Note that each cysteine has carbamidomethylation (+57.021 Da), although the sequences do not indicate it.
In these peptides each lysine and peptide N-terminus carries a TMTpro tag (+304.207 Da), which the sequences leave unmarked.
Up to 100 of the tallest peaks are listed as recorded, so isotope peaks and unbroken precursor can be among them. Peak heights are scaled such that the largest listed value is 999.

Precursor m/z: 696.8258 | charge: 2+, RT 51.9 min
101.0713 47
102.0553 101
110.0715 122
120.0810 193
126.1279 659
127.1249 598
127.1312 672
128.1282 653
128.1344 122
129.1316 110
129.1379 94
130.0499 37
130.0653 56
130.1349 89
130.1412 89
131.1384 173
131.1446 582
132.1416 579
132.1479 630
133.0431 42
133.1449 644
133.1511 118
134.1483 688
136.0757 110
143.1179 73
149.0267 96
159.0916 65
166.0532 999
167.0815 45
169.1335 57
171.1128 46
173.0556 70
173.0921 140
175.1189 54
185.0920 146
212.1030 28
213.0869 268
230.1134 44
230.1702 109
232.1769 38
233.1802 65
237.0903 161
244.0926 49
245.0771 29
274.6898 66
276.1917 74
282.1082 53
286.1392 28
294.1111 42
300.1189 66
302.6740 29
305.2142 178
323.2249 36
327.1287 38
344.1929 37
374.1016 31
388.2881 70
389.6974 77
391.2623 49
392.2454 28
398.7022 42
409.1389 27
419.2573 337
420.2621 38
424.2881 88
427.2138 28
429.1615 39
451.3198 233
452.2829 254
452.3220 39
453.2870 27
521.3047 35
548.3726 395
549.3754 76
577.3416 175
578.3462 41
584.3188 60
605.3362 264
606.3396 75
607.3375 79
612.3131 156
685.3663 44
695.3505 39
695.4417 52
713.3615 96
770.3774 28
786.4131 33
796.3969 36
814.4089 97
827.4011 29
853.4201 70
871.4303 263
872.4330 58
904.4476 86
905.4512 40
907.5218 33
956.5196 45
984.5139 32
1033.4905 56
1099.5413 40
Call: FCTTGIDGAM[Oxidation]
Match probability: 99%
Formula: C52[13C]7H94N12[15N]2O20S2
Error: -1.1 ppm
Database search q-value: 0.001
Protein match: Actin-related protein 2/3 complex subunit 1A (ARPC1A, Q92747)
Location: 343-352
Order taken from the database: none
Peak labels: y1-CH4SO (102.06); imm F (120.08); reporter ion (126.13); reporter ion (127.12); reporter ion (127.13); reporter ion (128.13); reporter ion (128.13); reporter ion (129.13); reporter ion (129.14); reporter ion (130.13); reporter ion (130.14); reporter ion (131.14); reporter ion (131.14); reporter ion (132.14); reporter ion (132.15); imm C(cam) (133.04); reporter ion (133.14); reporter ion (133.15); reporter ion (134.15); y1 (166.05); y2-CH4SO (173.09); y3-CH4SO (230.11); y2 (237.09); internal DGA (244.09); internal GID (286.14); y3 (294.11); cleaved tag (305.21); y4 (409.14); a1 (424.29); b1 (452.28); b1 iso1 (453.29); a2 (584.32); b2 (612.31); a3 (685.37); b3 (713.36); a4 (786.41); b4-H2O (796.40); b4 (814.41); b5-H2O (853.42); b5 (871.43); b5 iso1 (872.43); a6 (956.52); b6 (984.51); b7 (1099.54)

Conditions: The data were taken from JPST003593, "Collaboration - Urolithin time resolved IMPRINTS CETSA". Organism(s): Homo sapiens. The sample: strain: HEK293; material: cells; fraction: 8. Peptides were produced with trypsin as the protease. Setup: Q Exactive, HCD.